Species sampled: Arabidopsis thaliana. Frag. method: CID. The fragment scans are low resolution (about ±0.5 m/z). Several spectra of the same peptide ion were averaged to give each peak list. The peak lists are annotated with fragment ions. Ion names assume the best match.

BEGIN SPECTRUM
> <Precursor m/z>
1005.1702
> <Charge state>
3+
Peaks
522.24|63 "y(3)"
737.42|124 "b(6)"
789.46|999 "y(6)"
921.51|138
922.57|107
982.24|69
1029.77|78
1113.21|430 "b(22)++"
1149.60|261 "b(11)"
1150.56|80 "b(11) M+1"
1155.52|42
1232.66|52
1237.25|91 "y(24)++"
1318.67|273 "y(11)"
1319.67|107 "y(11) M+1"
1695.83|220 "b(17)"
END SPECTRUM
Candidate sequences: {"[iTRAQ4plex]-GNPQPVNAAGVESGSDAPTSLMPGLC[Carbamidomethyl]AK[iTRAQ4plex]": "very likely"}
Mods: an iTRAQ 4-plex tag on the N-terminus, carbamidomethylation on C26 and an iTRAQ 4-plex tag on K28; Order not fixed by the main ion series: G1-Q4, P5-V6, N7-V11, E12-A17, P18-M22, P23-L25, C26-K28